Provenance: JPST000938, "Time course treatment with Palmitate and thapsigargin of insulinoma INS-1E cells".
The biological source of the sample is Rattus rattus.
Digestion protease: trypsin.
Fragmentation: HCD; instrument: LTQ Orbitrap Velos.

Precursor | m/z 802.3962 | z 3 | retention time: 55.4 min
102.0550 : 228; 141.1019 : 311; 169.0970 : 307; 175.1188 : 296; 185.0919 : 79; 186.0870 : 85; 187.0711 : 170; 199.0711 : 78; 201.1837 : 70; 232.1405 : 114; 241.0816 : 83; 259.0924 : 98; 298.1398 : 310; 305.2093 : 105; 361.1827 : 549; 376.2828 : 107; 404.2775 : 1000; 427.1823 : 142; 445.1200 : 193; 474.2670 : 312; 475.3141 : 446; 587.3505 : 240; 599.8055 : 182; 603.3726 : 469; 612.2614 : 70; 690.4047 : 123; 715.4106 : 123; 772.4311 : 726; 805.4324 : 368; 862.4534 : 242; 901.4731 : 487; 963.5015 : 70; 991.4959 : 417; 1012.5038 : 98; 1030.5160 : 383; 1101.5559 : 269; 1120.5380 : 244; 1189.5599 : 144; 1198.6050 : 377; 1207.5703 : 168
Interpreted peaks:
102.0550,Imm-E
141.1019,internal-PA-CO
169.0970,internal-PA
175.1188,y1
185.0919,internal-SP
186.0870,internal-GQ
187.0711,internal-GE
241.0816,internal-EE-H2O
259.0924,internal-EE
298.1398,internal-PAE
305.2093,intact tag
361.1827,y3
376.2828,a1
404.2775,b1
427.1823,internal-PAEE
474.2670,y4
475.3141,b2
587.3505,y5
599.8055,y11^2+
603.3726,b3
612.2614,internal-PAEEGQ
690.4047,b4
715.4106,y6
772.4311,y7
805.4324,b5
862.4534,b6
901.4731,y8
963.5015,a7
991.4959,b7
1012.5038,y9-H2O
1030.5160,y9
1101.5559,y10
1120.5380,b8
1189.5599,b9-H2O
1198.6050,y11
1207.5703,b9
Ranking:
* [iTRAQ8plex]-VAQSDGEESPAEEGQLLGER, 99%
Monoisotopic mass: 2404.1661 Da | Precursor mass error: +0.3 ppm | Explained intensity: 96% | Bond coverage: 18 of 19 | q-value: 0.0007 | From protein: Protein transport protein Sec31A (Sec31a, Q9Z2Q1) | Position in protein: 523-542 | Order not fixed by the main ion series: G18-E19